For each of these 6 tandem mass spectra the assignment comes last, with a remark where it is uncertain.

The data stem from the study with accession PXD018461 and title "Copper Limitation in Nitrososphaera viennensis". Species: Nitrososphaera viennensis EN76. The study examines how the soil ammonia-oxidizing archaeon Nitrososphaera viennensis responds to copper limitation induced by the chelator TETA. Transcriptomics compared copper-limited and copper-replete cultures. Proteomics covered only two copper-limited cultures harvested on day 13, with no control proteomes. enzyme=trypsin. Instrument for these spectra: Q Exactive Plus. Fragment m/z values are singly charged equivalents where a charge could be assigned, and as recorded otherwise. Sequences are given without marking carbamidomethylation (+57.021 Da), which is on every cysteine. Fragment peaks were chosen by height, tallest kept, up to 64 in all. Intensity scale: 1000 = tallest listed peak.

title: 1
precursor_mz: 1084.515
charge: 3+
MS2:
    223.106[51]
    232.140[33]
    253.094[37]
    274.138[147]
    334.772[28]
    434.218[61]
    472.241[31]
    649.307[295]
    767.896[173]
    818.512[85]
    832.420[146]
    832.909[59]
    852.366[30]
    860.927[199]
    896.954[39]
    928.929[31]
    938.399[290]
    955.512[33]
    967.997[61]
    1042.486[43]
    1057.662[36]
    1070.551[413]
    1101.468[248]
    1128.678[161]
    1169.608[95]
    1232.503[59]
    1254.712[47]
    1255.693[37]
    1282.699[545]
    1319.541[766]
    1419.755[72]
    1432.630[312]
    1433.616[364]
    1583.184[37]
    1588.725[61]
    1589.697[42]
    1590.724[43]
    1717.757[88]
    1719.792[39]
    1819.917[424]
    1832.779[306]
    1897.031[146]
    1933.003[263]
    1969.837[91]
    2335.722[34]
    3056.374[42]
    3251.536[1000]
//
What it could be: {"IRAETIAAEDVLHDEGVLSMYSSDSQAMGR": "99%"}
Molecular formula: C135H219N39O50S2
Bonds covered: 16 of 29
Annotation: 3251.536 prec | 1319.541 y12 | 1282.699 b12 | 1819.917 b17 | 1070.551 b10 | 1432.630 y13 | 1832.779 y17 | 649.307 y6 | 938.399 y9 | 1933.003 b18 | 1101.468 y10 | 860.927 b16 2+ | 767.896 b14 2+ | 832.420 b15 2+ | 1169.608 b11 | 1969.837 y18 | 1717.757 y16 | 1419.755 b13 | 434.218 y4 | 1588.725 y15 | 1232.503 y11 | 1254.712 a12 | 253.094 internal HD | 232.140 y2 | 955.512 b9

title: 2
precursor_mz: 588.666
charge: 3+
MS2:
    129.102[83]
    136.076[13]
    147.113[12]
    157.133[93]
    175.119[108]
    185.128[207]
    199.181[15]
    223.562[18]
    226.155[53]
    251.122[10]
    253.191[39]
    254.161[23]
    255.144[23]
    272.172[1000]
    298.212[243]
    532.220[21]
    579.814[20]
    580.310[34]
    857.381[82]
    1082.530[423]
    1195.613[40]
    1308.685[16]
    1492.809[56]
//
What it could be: {"ALLLPKPLDEMRDPR": "90%"}
Molecular formula: C78H134N22O22S
Bonds covered: 4 of 14
Annotation: 272.172 y2 | 298.212 b3 | 185.128 b2 | 175.119 y1 | 157.133 a2 | 1492.809 b13 | 226.155 internal PK | 254.161 y2-H2O | 255.144 y2-NH3 | 532.220 internal DEMR

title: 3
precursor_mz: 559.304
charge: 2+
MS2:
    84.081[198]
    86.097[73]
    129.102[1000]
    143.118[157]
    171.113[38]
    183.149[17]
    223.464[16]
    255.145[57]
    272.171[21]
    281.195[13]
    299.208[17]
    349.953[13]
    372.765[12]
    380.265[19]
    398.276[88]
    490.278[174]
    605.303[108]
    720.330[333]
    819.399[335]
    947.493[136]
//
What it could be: {"GLKVDDFAPR": "99%"}
Molecular formula: C50H80N14O15
Bonds covered: 6 of 9
Annotation: 819.399 y7 | 720.330 y6 | 84.081 immonium K-NH3 | 490.278 y4 | 143.118 a2 | 947.493 y8 | 605.303 y5 | 398.276 b4 | 86.097 immonium L/I | 255.145 y2-NH3 | 171.113 b2 | 272.171 y2 | 380.265 b4-H2O | 299.208 b3 | 281.195 b3-H2O

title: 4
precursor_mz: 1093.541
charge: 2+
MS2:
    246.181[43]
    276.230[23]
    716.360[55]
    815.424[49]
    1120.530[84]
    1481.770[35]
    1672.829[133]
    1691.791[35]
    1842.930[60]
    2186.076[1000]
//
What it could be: {"LDDGSTVREMGPIVYGYSVK": "60%"}
Annotation: 2186.076 prec | 1672.829 b16-H2O | 1842.930 y17 | 716.360 y6 | 815.424 y7 | 246.181 y2 | 1481.770 y13-NH3

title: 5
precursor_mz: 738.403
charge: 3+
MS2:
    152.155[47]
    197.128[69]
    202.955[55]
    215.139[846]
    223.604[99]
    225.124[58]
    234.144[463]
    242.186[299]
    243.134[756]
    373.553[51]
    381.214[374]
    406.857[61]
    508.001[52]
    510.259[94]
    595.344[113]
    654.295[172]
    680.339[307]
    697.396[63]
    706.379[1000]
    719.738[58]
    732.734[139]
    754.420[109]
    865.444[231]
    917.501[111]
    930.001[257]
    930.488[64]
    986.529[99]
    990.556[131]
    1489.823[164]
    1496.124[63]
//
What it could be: {"EIIKELKPGRGGGGDPVEFSK": "90%"}
Molecular formula: C98H161N27O31
Bonds covered: 7 of 20
Annotation: 706.379 y6 | 215.139 a2 | 243.134 b2 | 234.144 y2 | 381.214 y3 | 680.339 y14 2+ | 242.186 internal IK | 865.444 y17 2+ | 1489.823 b15-H2O | 732.734 prec-NH3 3+ | 595.344 b5-H2O | 754.420 b15 2+ | 510.259 y4 | 197.128 internal PV | 225.124 b2-H2O

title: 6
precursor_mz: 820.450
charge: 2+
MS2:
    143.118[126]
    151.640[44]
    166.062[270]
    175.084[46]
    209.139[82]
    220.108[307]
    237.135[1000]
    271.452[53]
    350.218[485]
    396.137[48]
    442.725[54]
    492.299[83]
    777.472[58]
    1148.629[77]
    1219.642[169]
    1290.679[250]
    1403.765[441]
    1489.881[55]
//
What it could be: {"VHLAAMMGELIDLVK": "90%"}
Molecular formula: C73H126N18O20S2
Bonds covered: 3 of 14
Annotation: 237.135 b2 | 350.218 b3 | 1403.765 y13 | 1290.679 y12 | 1219.642 y11 | 209.139 a2